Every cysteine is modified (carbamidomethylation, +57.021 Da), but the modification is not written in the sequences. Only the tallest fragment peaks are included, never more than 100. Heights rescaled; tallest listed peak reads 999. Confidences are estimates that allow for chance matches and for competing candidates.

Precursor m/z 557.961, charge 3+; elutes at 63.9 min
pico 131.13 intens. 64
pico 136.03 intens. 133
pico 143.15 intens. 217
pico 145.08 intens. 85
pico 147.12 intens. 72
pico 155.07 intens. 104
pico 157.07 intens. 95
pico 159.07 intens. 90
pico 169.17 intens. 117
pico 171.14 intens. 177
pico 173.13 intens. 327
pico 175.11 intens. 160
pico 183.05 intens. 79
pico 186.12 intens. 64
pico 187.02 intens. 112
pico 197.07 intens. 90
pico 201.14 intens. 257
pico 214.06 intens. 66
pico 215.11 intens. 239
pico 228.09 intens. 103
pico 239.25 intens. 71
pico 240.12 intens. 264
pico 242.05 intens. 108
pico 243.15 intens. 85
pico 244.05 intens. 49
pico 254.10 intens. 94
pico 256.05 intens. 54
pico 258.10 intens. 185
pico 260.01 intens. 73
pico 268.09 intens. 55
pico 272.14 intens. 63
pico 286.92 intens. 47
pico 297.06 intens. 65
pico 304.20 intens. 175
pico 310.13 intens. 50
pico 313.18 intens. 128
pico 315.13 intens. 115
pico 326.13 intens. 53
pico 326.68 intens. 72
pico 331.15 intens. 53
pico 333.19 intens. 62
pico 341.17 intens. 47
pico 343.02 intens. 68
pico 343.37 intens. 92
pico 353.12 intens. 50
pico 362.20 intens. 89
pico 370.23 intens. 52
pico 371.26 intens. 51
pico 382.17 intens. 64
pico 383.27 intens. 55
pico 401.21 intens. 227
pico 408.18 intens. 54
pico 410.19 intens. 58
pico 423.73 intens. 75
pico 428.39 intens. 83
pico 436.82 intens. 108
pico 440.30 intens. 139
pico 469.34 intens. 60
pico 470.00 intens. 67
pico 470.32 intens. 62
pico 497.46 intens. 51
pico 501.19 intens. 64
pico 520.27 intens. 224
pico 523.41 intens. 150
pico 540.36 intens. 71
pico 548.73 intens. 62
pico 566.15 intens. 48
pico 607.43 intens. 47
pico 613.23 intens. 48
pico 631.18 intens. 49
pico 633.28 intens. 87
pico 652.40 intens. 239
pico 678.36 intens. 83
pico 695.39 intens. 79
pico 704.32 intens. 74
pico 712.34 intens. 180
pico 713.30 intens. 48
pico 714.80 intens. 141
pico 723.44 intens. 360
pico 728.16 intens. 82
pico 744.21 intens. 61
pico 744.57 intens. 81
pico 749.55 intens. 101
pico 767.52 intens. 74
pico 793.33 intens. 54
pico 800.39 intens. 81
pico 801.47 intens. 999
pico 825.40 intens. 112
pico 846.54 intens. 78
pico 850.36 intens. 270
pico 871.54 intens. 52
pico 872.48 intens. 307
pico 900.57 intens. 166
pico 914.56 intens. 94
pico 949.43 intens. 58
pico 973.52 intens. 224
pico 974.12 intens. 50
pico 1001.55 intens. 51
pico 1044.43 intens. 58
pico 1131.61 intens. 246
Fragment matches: y(1) (175.11); y(3) (333.19); y(4) (470.32); y(5) (633.28); y(6) (704.32); y(7) (801.47); y(8) (872.48); y(9) (973.52); y(11) (1131.61); b(2) (201.14); b(3) (258.10); b(9) (800.39); b(10) (871.54); b(16) 2+ (749.55); b(3)-H2O (240.12); a(2) (173.13); y(7) 2+ or b(9) 2+ (401.21); b(12) 2+ or y(16) 3+ (520.27); imm. Y (136.03)
Putative peptide: ISGLGLSATAPAYHSAR, 0.99
Elemental formula: C73H118N22O23
Calculated mass: 1670.8740 Da
Matched intensity: 35%
Protein: PPM-type phosphatase domain-containing protein (AB1Y20_009775, A0AB34K4W7)
Protein positions: 261-277
Order taken from the database: I1-S2, L4-L6, S7-A8, S15-A16

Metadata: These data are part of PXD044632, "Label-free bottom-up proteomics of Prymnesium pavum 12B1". Source species: Prymnesium parvum. Recorded for this sample: strain: 12B1; material: lyophilized cell pellet; extract: tryptic peptides (urea/SDS lysate). Digest: trypsin. Spectra were recorded on Orbitrap Fusion using HCD fragmentation. Fragments were measured at unit resolution, so match them within 0.5 m/z.